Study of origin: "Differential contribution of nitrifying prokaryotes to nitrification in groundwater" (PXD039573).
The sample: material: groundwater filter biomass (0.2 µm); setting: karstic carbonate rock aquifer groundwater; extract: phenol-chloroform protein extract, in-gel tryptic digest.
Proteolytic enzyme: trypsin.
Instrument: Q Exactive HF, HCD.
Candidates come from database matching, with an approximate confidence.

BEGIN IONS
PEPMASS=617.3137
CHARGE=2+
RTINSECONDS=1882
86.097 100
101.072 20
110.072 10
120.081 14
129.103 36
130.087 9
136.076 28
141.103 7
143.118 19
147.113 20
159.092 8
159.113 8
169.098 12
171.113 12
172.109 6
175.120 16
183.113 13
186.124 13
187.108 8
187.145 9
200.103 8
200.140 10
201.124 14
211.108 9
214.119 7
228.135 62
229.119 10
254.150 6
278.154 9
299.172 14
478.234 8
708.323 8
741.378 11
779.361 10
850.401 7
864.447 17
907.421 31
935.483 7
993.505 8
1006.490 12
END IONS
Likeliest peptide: INVGAATEAEMK
Reliability: very high
PTMs: none
Calculated mass: 1232.6071 Da
Explained intensity: 59%
Cleavages seen: 8 of 11
Precursor neutral mass: 1232.613 Da
Annotated peaks:
ion	m/z
L/I immonium	86.097
b2+	228.135
y1-H2O+	129.103
y9+	907.421
y1+	147.113
int(VGAA)	299.172
int(NV-CO)	186.124
y10+	1006.490
y7+	779.361
a2+	200.140
b2-NH3+	211.108
y1-NH3+	130.087
y2+	278.154
y6+	708.323
y4+	478.234
int(GAA)	200.103
y8+	850.401
int(NV)	214.119